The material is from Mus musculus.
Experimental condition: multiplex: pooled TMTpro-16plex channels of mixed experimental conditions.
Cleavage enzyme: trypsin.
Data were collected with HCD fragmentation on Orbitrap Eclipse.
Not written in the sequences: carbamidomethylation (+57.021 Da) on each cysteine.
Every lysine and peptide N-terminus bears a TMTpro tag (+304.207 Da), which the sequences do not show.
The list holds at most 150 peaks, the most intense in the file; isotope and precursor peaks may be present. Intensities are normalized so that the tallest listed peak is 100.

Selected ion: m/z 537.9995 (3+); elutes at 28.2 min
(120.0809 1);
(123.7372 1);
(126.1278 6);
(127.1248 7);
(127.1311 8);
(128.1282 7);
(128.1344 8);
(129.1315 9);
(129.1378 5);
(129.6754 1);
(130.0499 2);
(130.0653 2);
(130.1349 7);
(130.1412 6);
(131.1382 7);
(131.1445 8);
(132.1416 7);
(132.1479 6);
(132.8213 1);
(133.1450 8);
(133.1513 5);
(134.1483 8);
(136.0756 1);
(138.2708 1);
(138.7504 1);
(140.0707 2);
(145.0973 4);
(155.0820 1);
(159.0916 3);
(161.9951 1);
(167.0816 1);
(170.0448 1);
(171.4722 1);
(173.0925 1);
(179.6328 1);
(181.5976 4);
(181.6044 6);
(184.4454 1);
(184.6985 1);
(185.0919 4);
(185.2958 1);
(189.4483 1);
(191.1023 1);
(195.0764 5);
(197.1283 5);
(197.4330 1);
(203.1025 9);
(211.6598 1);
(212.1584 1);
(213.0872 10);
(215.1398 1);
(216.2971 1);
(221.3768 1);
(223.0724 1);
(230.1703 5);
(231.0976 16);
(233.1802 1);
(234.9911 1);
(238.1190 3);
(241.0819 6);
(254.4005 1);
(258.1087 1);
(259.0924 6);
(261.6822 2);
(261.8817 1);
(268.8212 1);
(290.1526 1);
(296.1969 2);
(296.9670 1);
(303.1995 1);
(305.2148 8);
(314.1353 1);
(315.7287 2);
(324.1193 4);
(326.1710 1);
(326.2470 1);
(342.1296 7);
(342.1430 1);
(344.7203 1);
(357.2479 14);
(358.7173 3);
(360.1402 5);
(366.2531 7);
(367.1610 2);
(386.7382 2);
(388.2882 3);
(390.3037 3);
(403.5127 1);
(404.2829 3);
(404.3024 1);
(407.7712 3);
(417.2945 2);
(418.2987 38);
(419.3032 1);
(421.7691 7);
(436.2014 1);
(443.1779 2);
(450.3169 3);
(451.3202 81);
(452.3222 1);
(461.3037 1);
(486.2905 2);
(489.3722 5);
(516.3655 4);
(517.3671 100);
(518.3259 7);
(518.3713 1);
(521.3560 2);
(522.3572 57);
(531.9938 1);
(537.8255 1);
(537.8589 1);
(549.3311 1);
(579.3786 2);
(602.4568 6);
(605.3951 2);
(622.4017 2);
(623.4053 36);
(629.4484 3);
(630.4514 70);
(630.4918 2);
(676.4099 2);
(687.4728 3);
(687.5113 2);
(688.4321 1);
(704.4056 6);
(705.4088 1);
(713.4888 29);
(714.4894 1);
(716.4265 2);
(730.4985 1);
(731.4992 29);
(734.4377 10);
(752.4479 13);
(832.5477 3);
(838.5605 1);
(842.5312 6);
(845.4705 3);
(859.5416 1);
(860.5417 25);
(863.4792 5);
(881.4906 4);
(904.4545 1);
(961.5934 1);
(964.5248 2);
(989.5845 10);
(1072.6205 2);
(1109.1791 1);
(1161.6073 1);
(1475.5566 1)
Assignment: LVITEETAK - 0.99
Modifications: only the fixed ones
Calculated mass: 1610.9740 Da
Bond coverage: 8 of 8
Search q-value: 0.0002
Observed mass: 1610.977 Da
Order taken from the database: none
Explained peaks: {"451.3202": "y1", "522.3572": "y2", "261.6822": "y2++", "623.4053": "y3", "752.4479": "y4", "881.4906": "y5", "418.2987": "b1", "517.3671": "b2", "630.4514": "b3", "731.4992": "b4", "860.5417": "b5", "989.5845": "b6", "605.3951": "y3-H2O", "303.1995": "y3-H2O++", "734.4377": "y4-H2O", "863.4792": "y5-H2O", "964.5248": "y6-H2O", "713.4888": "b4-H2O", "842.5312": "b5-H2O", "1072.6205": "b7-H2O", "390.3037": "a1", "489.3722": "a2", "602.4568": "a3", "832.5477": "a5", "961.5934": "a6", "531.9938": "precursor-H2O+++", "145.0973": "int(TA-CO)", "155.0820": "int(TA-H2O)", "173.0925": "int(TA)", "197.1283": "int(IT-H2O)", "203.1025": "int(TE-CO)", "213.0872": "int(TE-H2O)", "215.1398": "int(IT)", "231.0976": "int(TE)", "241.0819": "int(EE-H2O)", "259.0924": "int(EE)", "342.1296": "int(TEE-H2O)", "360.1402": "int(TEE)", "305.2148": "intact tag", "126.1278": "reporter", "127.1248": "reporter", "127.1311": "reporter", "128.1282": "reporter", "128.1344": "reporter", "129.1315": "reporter", "129.1378": "reporter", "130.1349": "reporter", "130.1412": "reporter", "131.1382": "reporter", "131.1445": "reporter", "132.1416": "reporter", "132.1479": "reporter", "133.1450": "reporter", "133.1513": "reporter", "134.1483": "reporter", "419.3032": "b1 isotope", "452.3222": "y1 isotope", "518.3713": "b2 isotope", "714.4894": "b4-H2O isotope"}